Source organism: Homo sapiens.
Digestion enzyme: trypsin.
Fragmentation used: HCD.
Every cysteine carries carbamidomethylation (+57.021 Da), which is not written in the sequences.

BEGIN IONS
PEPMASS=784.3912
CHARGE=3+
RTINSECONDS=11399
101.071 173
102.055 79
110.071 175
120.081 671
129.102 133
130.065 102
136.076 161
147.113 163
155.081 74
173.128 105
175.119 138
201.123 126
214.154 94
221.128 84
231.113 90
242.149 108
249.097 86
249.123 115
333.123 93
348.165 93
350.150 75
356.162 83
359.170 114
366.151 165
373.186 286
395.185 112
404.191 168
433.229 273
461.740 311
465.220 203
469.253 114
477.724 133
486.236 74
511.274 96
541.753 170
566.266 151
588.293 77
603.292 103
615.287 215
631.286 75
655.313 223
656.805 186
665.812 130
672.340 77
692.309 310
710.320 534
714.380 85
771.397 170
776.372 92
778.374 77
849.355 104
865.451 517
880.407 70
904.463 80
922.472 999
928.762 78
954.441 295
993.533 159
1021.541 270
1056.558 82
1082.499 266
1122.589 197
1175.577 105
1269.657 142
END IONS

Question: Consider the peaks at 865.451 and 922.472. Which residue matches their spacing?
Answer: A residue mass of 57.021, that of glycine (G), matches the observed gap of 57.021.

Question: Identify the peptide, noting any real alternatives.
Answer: {"(+43.01)-GQHVTGSPFQFTVGPLGEGGAHK": "high, 99%"}

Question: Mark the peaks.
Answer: 922.472: y10, 120.081: F immonium, 710.320: b7, 865.451: y9, 461.740: y10^2, 692.309: b7-18, 954.441: b9, 373.186: int. PFQ, 433.229: y9^2, 1021.541: y11, 1082.499: b10, 655.313: y7, 615.287: b11^2, 465.220: b4, 1122.589: y12, 656.805: b12-18^2, 110.071: H immonium, 101.071: Q immonium, 541.753: b10^2, 404.191: b8^2, 366.151: b3, 147.113: y1, 566.266: b5, 1269.657: y13, 129.102: y1-18, 477.724: b9^2, 665.812: b12^2, 201.123: int. VT, 249.123: int. FT, 469.253: y5, 395.185: b8-18^2, 173.128: int. VT-28, 511.274: y11^2, 231.113: int. FT-18, 221.128: int. FT-28, 904.463: y10-18, 102.055: E immonium, 155.081: int. GP

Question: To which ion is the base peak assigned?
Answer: At m/z 922.472: y10, corresponding to the last 10 residues (GPLGEGGAHK), charge 1+.